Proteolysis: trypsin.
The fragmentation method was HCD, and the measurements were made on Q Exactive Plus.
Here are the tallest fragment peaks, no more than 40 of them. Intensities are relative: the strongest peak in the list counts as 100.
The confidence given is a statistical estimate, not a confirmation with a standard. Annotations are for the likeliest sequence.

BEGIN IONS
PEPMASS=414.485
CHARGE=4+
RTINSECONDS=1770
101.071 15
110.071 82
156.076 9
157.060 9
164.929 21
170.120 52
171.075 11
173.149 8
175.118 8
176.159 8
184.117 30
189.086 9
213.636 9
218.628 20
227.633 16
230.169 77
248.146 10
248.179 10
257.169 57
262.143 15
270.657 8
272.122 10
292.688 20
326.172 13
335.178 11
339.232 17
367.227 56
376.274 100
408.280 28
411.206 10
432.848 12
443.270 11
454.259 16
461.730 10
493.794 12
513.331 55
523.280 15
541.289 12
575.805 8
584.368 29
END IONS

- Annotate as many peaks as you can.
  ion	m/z
y1	376.274
imm(H)	110.071
whole tag	230.169
y2^2+	257.169
b1	367.227
y2	513.331
b1^2+	184.117
y3	584.368
y3^2+	292.688
b2-18^2+	218.628
a1	339.232
b2	454.259
b2^2+	227.633
b3-18^2+	262.143
b3-18	523.280
imm(Q)	101.071
b4-18^2+	326.172
b3	541.289
y7^2+	493.794
y6^2+	443.270
int. TS-18	171.075
b4^2+	335.178
int. TS	189.086

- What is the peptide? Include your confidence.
  1) (+229.16)-HSSQTSTLAHK(+229.16) | confident

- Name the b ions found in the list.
  b1, b2, b3 and b4.